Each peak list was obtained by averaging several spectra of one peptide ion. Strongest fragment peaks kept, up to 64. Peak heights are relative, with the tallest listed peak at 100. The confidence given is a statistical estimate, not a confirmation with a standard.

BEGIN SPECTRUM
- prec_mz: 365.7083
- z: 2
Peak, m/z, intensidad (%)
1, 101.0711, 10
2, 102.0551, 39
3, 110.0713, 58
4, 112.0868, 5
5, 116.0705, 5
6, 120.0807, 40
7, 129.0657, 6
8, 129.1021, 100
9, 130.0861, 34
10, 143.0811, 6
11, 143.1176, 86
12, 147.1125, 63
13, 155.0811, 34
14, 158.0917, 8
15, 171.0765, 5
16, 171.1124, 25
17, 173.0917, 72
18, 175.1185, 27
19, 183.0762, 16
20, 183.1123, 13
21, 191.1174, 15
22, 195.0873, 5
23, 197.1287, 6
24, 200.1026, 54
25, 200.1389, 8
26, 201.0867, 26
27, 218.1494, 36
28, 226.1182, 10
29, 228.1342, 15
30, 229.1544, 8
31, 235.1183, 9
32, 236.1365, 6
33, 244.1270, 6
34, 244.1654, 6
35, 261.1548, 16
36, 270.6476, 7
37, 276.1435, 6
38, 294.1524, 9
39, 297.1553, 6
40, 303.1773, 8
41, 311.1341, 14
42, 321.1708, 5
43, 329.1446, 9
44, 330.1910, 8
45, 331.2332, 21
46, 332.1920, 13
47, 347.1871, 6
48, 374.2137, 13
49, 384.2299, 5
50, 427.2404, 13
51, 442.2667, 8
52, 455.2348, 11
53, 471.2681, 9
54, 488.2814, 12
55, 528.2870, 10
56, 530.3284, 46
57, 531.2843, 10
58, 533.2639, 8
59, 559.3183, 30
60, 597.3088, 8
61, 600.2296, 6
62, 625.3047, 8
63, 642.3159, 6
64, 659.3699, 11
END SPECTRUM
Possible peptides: {"AEAQIAK": "confident"}
PTMs: none
Formula: C31H55N9O11
Calculated mass: 729.4021 Da
Bonds covered: 5 of 6
Protein's organism: Escherichia coli
Peak identities: {"y1-H2O": 129.1021, "a2": 173.0917, "y1": 147.1125, "y5": 530.3284, "immonium E": 102.0551, "y2": 218.1494, "y1-NH3": 130.0861, "b2": 201.0867, "y3": 331.2332, "b2-H2O": 183.0762, "internal EAQ-H2O": 311.1341, "y6": 659.3699, "immonium Q": 101.0711, "internal EAQ": 329.1446, "y4-NH3": 442.2667, "y2-H2O": 200.1389, "y6++": 330.1910, "a3": 244.1270}

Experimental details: The sample was taken from Escherichia coli. Note that fragmentation was by HCD.